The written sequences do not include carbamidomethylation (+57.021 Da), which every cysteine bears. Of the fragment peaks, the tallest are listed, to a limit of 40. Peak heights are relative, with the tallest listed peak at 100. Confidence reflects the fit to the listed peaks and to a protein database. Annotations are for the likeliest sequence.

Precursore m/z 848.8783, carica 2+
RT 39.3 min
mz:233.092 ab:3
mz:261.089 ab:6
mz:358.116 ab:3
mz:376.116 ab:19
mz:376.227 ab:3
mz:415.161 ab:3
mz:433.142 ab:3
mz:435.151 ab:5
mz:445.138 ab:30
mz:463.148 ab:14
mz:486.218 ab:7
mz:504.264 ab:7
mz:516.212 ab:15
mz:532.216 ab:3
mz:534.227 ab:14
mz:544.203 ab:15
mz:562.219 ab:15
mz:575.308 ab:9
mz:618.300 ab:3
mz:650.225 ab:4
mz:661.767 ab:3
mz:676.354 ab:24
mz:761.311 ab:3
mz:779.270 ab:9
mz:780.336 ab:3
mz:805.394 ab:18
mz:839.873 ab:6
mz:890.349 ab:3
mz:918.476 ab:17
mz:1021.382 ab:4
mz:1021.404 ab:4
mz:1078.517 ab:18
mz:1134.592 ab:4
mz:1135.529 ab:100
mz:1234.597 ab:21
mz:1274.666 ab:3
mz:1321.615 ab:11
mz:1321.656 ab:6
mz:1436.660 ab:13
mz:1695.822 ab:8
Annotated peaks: 1135.529 y(10), 445.138 b(4)-H2O, 676.354 y(6), 1234.597 y(11), 376.116 b(3), 1078.517 y(9), 805.394 y(7), 918.476 y(8), 562.219 b(5), 544.203 b(5)-H2O, 463.148 b(4), 534.227 a(5), 1436.660 y(13), 1321.615 y(12), 575.308 y(5), 779.270 b(7), 504.264 y(4), 839.873 precursor-H2O 2+, 261.089 b(2), 435.151 a(4), 1021.404 b(9), 233.092 a(2)
Suggested sequence: MEDSVGCLETAEEVK [secure]
Elemental formula: C68H113N17O29S2
Mass error: +5.2 ppm
Measured neutral mass: 1695.742 Da

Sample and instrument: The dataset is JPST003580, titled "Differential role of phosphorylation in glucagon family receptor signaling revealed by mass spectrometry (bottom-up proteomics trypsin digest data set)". The sample analysed here came from Homo sapiens. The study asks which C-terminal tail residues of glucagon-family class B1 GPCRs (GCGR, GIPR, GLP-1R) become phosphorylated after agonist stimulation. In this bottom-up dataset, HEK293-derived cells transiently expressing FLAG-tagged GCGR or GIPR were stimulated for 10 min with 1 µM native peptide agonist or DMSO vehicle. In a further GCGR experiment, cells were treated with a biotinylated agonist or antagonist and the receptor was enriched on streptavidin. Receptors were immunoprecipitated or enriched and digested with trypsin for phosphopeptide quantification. Experimental condition: strain: FreeStyle 293-F; material: cells; treatment: vehicle (DMSO); time: 10 min. The protease used was trypsin.